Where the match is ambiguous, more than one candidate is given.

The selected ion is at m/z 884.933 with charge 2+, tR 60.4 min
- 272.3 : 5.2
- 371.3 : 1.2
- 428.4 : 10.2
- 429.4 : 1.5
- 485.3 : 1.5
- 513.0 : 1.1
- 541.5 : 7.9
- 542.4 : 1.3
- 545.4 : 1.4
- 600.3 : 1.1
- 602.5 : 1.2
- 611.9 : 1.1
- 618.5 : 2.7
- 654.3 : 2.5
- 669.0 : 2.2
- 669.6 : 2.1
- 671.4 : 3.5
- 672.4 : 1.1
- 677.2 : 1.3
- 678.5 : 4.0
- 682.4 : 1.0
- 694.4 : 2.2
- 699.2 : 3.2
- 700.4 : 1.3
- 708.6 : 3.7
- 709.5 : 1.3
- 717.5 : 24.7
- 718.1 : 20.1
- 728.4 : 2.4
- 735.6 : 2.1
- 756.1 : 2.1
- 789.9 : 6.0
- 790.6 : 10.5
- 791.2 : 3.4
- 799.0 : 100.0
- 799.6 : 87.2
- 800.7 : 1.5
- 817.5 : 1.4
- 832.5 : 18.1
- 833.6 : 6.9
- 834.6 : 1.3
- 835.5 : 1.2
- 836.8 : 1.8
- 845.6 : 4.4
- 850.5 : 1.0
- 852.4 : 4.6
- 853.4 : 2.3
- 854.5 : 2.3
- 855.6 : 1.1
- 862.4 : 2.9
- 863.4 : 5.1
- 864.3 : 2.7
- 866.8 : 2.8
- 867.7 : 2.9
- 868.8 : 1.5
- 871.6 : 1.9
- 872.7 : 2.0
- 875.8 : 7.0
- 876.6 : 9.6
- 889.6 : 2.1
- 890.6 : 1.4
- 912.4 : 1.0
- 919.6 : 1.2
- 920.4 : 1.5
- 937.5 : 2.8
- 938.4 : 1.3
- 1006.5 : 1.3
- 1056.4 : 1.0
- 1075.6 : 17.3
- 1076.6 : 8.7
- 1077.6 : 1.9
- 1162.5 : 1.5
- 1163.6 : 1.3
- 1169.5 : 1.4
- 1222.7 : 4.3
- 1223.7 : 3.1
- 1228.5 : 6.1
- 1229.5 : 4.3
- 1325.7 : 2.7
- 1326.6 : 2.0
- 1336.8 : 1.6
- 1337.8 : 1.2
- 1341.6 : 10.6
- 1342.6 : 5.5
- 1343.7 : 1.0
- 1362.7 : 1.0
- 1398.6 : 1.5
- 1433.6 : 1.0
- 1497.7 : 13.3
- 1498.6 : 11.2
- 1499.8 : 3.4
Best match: GDYPNFWGPGHIGVPR (99%)
Chemical formula: C83H113N23O21; Matched intensity: 55%; Neutral mass: 1767.851 Da
Marked peaks: y2 = 272.3, y4 = 428.4, y4 13C = 429.4, y5 = 541.5, y5 13C = 542.4, y12 2+ = 669.0, y6 = 678.5, b6 = 694.4, y7-H2O or y13 2+ = 717.5, y7 = 735.6, y14 2+ = 799.0, y8 = 832.5, y8 13C = 833.6, a7 = 852.4, b7-H2O = 862.4, b7-NH3 = 863.4, b7-NH3 13C = 864.3, y9 = 889.6, y9 13C = 890.6, b8 = 937.5, b8 13C = 938.4, y10 = 1075.6, y10 13C = 1076.6, y11 = 1222.7, y11 13C = 1223.7, b11 = 1228.5, b11 13C = 1229.5, b12 = 1341.6, b12 13C = 1342.6, b14 = 1497.7, b14 13C = 1498.6

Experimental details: Sampled organism(s): Magallana gigas. Conditions of this sample: material: gill mitochondria. Protein cleavage by trypsin. Peptide fragmentation: CID. Fragments were measured at unit resolution, so match them within 0.5 m/z.